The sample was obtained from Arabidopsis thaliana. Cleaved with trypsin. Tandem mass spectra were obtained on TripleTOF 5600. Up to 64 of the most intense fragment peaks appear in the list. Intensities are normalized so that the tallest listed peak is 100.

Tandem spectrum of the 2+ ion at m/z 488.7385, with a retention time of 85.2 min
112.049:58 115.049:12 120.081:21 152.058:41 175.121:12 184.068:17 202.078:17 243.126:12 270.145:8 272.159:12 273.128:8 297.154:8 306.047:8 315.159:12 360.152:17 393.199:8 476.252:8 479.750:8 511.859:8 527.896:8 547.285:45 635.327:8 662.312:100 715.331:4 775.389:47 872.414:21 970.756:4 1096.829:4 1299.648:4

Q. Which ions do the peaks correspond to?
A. 175.121 = y_1 | 297.154 = b_3-H2O | 360.152 = y_3-NH3 | 476.252 = y_4 | 547.285 = y_5 | 662.312 = y_6 | 775.389 = y_7

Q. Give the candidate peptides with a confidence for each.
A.
#1 NSIDAVSDR: 0.99

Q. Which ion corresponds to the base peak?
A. What appears at m/z 662.312 is y_6, namely the last 6 residues (DAVSDR), charge 1+.

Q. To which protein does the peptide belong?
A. Argininosuccinate lyase, chloroplastic (At5g10920, Q9LEU8), residues 280 to 288 (shared; other genes: 2).